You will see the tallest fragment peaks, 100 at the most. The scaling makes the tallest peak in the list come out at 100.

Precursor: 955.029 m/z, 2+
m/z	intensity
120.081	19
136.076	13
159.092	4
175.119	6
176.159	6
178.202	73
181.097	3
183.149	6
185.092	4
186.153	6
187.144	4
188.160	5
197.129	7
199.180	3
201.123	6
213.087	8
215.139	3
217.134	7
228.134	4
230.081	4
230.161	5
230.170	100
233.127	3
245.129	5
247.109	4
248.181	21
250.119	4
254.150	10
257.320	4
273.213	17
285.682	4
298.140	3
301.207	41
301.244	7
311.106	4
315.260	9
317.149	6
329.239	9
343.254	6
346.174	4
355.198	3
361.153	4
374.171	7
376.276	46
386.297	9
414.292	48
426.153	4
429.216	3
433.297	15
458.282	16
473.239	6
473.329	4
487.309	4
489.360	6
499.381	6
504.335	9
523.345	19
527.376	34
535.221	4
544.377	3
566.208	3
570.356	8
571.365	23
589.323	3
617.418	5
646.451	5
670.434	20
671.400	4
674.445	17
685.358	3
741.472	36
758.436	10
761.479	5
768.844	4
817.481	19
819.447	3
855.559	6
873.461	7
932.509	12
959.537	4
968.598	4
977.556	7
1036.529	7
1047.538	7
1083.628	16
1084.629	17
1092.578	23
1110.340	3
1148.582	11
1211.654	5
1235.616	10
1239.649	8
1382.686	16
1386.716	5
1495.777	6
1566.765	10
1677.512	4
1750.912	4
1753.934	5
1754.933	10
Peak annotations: 376.276 [y1 +K(tmt)]; 523.345 [y2 +F]; 817.481 [y4 +FF]; 932.509 [y5 +D]; 1047.538 [y6 +D]; 1148.582 [y7 +T]; 1235.616 [y8 +S]; 1382.686 [y9 +F]; 1495.777 [y10 +I]; 301.207 [b1 +(tmt)-A]; 414.292 [b2 +L]; 527.376 [b3 +I]; 674.445 [b4 +F]; 761.479 [b5 +S]; 977.556 [b7 +TD]; 1092.578 [b8 +D]; 1239.649 [b9 +F]; 1386.716 [b10 +F]; 959.537 [b7-H2O]; 273.213 [a1]; 386.297 [a2]; 499.381 [a3]; 646.451 [a4]; 1211.654 [a9]; 120.081 [imm. F]; 230.170 [tag ion]
Putative peptide: (tmt)-ALIFSTDDFFFK(tmt) 99%
Elemental formula: C88[13C]8H139N15[15N]2O23
Theoretical neutral mass: 1908.0439 Da
Matched intensity: 46%
Backbone bonds with an ion: 11 of 11
Taxon: Mus musculus
Stretches of unproven order: none

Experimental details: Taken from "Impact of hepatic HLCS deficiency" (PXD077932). This sample is of Mus musculus origin. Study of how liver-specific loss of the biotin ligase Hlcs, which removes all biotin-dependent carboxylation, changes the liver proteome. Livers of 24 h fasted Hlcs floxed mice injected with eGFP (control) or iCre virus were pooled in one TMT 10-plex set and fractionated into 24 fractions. Conditions of this sample: run type: fraction series; material: liver; genotype: Hlcs floxed; time: 24 h fasted; tmt mix: eGFP-injected control and iCre-injected Hlcs liver knockout; fraction: 12. Proteolytic enzyme: trypsin. Setup: Orbitrap Fusion Lumos, HCD.